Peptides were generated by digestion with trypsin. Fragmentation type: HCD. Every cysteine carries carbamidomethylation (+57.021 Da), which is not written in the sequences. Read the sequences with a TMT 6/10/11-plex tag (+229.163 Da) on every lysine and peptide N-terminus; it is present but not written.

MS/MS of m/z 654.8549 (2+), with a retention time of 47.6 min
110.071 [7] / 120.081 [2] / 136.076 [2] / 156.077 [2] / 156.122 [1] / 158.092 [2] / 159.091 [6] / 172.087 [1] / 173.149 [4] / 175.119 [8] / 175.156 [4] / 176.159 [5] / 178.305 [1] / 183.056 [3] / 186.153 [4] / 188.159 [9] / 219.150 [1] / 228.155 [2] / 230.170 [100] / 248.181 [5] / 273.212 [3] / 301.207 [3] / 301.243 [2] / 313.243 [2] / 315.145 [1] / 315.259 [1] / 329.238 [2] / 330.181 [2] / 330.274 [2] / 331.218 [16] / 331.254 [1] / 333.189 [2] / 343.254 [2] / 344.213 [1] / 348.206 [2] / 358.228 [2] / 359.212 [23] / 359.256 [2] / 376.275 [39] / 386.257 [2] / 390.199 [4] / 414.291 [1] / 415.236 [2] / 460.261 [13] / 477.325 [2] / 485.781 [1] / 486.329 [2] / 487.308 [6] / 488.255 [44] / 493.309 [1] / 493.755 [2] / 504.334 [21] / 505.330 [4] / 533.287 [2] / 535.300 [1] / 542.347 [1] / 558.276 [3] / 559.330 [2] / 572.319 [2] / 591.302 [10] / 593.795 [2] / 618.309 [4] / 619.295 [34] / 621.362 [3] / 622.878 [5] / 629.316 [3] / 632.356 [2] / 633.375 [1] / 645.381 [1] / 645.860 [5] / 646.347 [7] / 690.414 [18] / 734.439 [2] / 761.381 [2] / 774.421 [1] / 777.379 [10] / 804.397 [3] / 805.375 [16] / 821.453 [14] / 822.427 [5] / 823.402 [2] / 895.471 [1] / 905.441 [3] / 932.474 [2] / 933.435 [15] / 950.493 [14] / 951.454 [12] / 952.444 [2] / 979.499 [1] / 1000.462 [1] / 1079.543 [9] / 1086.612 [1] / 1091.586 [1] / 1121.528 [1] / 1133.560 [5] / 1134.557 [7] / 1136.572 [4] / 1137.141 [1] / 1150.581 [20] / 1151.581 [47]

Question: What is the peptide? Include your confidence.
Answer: EESEQTK (strong)

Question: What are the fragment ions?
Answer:
ion	m/z
cleaved tag	230.170
b(2)	488.255
y(1)	376.275
b(1)	359.212
a(1)	331.218
b(6)	933.435
y(6)	950.493
y(5)	821.453
a(2)	460.261
precursor-17^2	646.347
a(6)	905.441
y(2)	477.325

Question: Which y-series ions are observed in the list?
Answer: y1, y2, y5 and y6.

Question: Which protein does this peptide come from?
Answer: T-lymphocyte activation antigen CD86 (CD86, P42081, Homo sapiens), residues 290 to 296.

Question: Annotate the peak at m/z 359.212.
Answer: m/z 359.212: b(1), the first residue (E), charge 1+.